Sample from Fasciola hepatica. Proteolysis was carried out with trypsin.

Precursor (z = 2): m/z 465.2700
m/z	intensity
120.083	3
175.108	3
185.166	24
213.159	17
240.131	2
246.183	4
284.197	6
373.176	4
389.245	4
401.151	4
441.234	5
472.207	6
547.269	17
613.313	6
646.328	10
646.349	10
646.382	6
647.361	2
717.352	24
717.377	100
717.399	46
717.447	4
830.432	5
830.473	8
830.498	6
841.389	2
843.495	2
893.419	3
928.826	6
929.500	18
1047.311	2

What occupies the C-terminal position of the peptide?
The residue is lysine (K).

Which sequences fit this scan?
VIAVGEDVK
Assignment confidence: 99%

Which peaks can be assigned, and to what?
a2 (185.166) | b2 (213.159) | y2 (246.183) | b3 (284.197) | y5 (547.269) | y6 (646.349) | y7 (717.377) | y8 (830.473)

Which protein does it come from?
Synaptic vesicle membrane protein VAT 1 (D915_002581, A0A4E0RL95), residues 119 to 127.

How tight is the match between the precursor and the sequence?
The m/z should be 465.2687 in theory, so the error is +2.7 ppm.